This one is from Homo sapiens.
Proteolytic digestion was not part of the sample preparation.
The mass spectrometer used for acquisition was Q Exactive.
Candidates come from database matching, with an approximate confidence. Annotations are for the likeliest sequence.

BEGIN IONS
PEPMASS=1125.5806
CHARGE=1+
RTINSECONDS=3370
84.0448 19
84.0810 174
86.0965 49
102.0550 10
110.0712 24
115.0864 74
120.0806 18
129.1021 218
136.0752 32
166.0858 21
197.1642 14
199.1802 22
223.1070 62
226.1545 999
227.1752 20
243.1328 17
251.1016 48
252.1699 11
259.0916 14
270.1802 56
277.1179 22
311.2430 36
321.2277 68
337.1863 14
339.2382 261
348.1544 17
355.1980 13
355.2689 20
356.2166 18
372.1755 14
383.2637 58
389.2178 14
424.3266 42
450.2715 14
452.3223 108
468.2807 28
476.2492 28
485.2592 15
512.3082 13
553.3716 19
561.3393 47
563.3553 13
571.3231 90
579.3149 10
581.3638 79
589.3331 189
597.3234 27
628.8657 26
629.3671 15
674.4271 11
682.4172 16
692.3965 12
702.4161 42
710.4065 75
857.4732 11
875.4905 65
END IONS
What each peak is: b5+ at 589.3331, imm. K-NH3 at 84.0810, b5-H2O+ at 571.3231, y7+ at 875.4905, a2+ at 223.1070, imm. L/I at 86.0965, b2+ at 251.1016, a5+ at 561.3393, b6+ at 702.4161, imm. Y at 136.0752, b4+ at 476.2492, y2-H2O+ at 277.1179, y1+ at 166.0858, imm. E-H2O at 84.0448, imm. F at 120.0806, b3+ at 348.1544, y7-H2O+ at 857.4732, imm. E at 102.0550
Likeliest peptide: SYPKIIEEF (99%)
Formula: C54H80N10O16 | Calculated mass: 1124.5754 Da | Mass error: -1.8 ppm | Explained intensity: 27% | Bond coverage: 6 of 8 | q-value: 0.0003 | Protein: Fanconi anemia group D2 protein (FANCD2, Q9BXW9) | Species: Homo sapiens | Observed mass: 1124.573 Da